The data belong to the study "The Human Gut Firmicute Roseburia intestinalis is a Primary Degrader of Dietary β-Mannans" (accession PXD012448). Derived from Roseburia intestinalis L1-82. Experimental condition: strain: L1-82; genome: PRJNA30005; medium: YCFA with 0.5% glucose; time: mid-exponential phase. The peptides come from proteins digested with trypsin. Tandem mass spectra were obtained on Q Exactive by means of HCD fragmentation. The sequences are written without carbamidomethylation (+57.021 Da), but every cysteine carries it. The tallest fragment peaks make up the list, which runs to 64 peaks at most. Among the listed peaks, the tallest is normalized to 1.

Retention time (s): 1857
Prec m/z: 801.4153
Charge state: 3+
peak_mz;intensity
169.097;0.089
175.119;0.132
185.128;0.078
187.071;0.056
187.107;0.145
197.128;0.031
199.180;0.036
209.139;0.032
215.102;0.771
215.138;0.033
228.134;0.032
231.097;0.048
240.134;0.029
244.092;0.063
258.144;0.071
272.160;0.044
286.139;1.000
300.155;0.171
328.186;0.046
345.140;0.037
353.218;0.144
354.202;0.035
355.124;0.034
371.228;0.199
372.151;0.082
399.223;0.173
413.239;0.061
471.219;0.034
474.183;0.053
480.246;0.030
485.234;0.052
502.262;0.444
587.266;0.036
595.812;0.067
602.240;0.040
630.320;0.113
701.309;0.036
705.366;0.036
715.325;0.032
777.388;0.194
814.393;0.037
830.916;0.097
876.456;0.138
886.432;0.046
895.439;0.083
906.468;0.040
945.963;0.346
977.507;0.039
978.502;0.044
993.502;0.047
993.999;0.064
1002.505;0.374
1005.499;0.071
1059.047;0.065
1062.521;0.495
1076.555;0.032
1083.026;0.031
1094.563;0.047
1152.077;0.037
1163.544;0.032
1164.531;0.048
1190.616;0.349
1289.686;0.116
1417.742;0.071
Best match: VDAILTENEQVKGEVFQPTER - 0.99
Share of listed intensity explained: 87%
Backbone bonds with an ion: 17 of 20
Protein: Transcription termination/antitermination protein NusA (nusA, C7GDL0)
Location: 176-196
Residues the ladder does not order: N8-E9, P18-E20
Fragment annotation:
- 175.119: y1
- 185.128: internal AI
- 187.071: internal DA
- 187.107: a2
- 197.128: internal LT-H2O
- 215.102: b2
- 215.138: internal LT
- 228.134: internal QV
- 231.097: internal TE
- 244.092: internal EN
- 258.144: a3
- 286.139: b3
- 300.155: internal DAI
- 345.140: internal TEN
- 371.228: a4
- 372.151: internal NEQ
- 399.223: b4
- 413.239: internal DAIL
- 471.219: internal NEQV
- 474.183: internal TENE
- 485.234: y4-NH3
- 502.262: y4
- 595.812: y10++
- 630.320: y5
- 777.388: y6
- 830.916: y14++
- 876.456: y7
- 886.432: y15-H2O++
- 895.439: y15++
- 945.963: y16++
- 993.502: y17-H2O++
- 993.999: y17-NH3++
- 1002.505: y17++
- 1005.499: y8
- 1059.047: y18++
- 1062.521: y9
- 1094.563: y19++
- 1152.077: y20++
- 1190.616: y10
- 1289.686: y11
- 1417.742: y12